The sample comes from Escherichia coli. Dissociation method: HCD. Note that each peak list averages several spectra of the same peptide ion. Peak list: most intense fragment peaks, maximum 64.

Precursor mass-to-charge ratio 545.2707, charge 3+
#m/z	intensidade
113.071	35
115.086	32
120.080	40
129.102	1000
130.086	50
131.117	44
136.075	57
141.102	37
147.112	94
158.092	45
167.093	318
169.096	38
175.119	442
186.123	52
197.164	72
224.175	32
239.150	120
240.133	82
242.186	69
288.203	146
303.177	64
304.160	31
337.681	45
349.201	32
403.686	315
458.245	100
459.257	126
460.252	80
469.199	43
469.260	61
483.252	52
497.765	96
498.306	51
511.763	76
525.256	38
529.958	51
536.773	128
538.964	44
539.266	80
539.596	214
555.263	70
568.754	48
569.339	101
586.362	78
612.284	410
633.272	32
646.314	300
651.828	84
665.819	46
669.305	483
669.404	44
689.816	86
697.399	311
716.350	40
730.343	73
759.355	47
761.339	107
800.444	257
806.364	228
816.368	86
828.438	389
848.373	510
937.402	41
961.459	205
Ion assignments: y5+ at 555.263 | y6+ +G at 612.284 | y7+ +G at 669.305 | y8+ +H at 806.364 | y8++ at 403.686 | y9+ +M at 937.402 | y11++ +AQ at 568.754 | y12++ +E at 633.272 | y13++ +I at 689.816 | b4+ at 498.306 | b5+ +A at 569.339 | b6+ +Q at 697.399 | b6++ at 349.201 | b7+ +M at 828.438 | b8++ +H at 483.252 | b9++ +G at 511.763 | y14-NH3++ at 759.355 | b2-NH3+ at 239.150 | b2-NH3++ at 120.080 | a6+ at 669.404 | a7+ at 800.444 | p-H2O+++ at 539.266 | p-NH3+++ at 539.596
Best hit: VRIEAQMHGGGHERG, probability 99%
Modifications: none
Formula: C66H108N26O21S
Calculated mass: 1632.7903 Da
Backbone bonds with an ion: 9 of 14
Species: Escherichia coli
Order not shown by the fragments: V1-R2, G11-G15